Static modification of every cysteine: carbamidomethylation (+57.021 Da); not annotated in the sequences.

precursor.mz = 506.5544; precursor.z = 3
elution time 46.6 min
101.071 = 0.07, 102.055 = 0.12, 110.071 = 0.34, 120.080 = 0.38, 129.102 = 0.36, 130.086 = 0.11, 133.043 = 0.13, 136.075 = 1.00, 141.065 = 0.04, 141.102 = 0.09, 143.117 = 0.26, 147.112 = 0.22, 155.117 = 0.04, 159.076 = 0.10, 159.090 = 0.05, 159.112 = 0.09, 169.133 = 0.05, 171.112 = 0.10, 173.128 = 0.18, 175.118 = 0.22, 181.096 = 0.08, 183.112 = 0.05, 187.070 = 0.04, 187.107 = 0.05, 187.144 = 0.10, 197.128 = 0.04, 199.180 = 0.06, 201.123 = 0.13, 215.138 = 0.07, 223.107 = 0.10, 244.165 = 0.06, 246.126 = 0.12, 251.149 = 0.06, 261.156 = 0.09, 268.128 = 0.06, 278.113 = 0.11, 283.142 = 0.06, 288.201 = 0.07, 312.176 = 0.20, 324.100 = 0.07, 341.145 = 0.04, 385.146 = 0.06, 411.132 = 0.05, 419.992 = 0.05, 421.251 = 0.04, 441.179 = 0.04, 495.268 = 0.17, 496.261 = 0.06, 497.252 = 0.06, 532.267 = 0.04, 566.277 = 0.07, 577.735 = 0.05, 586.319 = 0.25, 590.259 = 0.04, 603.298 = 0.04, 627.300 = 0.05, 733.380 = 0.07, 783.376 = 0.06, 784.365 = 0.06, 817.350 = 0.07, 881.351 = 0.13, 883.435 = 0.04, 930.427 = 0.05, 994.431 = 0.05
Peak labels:
175.12 → y1
312.18 → y2
590.26 → y4
881.35 → y7
441.18 → y7^2
994.43 → y8
577.74 → y9^2
201.12 → b2
817.35 → y7-CH4SO
183.11 → b2-H2O
173.13 → a2
411.13 → int(SYC)
110.07 → immonium H
133.04 → immonium C(cam)
136.08 → immonium Y
Shortlist:
1. LSYCLSGM[Oxidation]YDHR (secure, 99%)
Monoisotopic mass: 1516.6439 Da
Precursor error: -1.7 ppm
Intensity explained: 37%
Bonds covered: 7 of 11
Protein's organism: Homo sapiens
Observed mass: 1516.641 Da
Peptide ends: one end was not made by the enzyme

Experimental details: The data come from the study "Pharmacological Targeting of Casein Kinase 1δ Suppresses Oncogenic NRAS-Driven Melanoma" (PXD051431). The biological material was derived from Homo sapiens. Recorded for this sample: material: cells; treatment: bait: FLAG-S-USP46; extract: tandem affinity purification (anti-FLAG then S-protein). Protein cleavage by trypsin. The mass spectrometer used was Q Exactive, with HCD as the fragmentation method.